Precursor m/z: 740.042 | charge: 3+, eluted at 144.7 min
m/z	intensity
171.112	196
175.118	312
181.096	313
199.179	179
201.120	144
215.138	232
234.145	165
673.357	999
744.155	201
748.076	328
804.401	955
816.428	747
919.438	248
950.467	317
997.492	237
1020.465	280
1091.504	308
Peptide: IPSAVGYQPTLATDMGGLQE[Methyl]R (unlikely, 35%); alternatively anything else (likely, 65%)
Neutral mass: 2217.104 Da
Annotation:
171.112	196	int. AV
175.118	312	y1
181.096	313	?
199.179	179	?
201.120	144	?
215.138	232	int. TL
234.145	165	?
673.357	999	y6
744.155	201	?
748.076	328	?
804.401	955	y7
816.428	747	b8
919.438	248	y8
950.467	317	?
997.492	237	b10-NH3
1020.465	280	y9
1091.504	308	y10

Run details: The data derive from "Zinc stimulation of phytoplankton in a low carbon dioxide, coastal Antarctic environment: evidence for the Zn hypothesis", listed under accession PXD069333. Recorded for this sample: organism: marine phytoplankton community (marine metagenome); material: seawater particulate biomass on GFF filter; setting: coastal Antarctic surface ocean, shipboard incubation; treatment: unamended control. Enzymatic digestion was performed using trypsin. Recorded on Orbitrap Fusion.